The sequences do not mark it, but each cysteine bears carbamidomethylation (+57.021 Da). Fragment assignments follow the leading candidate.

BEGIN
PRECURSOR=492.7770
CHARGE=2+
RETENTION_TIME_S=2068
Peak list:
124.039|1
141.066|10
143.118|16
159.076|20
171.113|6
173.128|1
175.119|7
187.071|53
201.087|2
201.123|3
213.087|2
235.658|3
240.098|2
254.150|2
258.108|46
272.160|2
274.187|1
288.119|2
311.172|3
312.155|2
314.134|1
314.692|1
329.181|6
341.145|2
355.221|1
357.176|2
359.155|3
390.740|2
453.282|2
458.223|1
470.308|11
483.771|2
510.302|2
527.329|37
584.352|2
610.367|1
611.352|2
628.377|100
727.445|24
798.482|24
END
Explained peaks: int AV-CO (143.12); a2 (159.08); int AV (171.11); int VT-CO (173.13); y1 (175.12); b2 (187.07); int EA (201.09); int VT (201.12); b3-H2O (240.10); int GPV (254.15); b3 (258.11); int AVT (272.16); y2 (274.19); y6^2+ (314.69); a4 (329.18); y7-H2O^2+ (355.22); b4 (357.18); y8-H2O^2+ (390.74); y4-NH3 (453.28); b5 (458.22); y4 (470.31); precursor-H2O^2+ (483.77); y5-NH3 (510.30); y5 (527.33); y6-H2O (610.37); y6-NH3 (611.35); y6 (628.38); y7 (727.45); y8 (798.48)
Candidates:
* GEAVTGPVVR (prob. 0.99)
Formula: C42H73N13O14
Theoretical neutral mass: 983.5400 Da
Error: -0.6 ppm
Explained intensity: 92%
Cleavages seen: 7 of 9
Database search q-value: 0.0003
Observed mass: 983.539 Da
Order not shown by the fragments: G1-E2, P7-V8

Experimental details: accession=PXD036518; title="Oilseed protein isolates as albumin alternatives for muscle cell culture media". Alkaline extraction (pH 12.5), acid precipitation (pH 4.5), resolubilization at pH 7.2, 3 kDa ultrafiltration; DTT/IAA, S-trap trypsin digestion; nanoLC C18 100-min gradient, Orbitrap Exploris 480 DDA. Conditions of this sample: organism: Brassica napus; material: rapeseed protein isolate; extract: alkaline extraction, acid precipitation, soluble at pH 7.2, ultrafiltration 3 kDa. Protease used: trypsin. The fragmentation method was HCD, and the measurements were made on Orbitrap Exploris 480.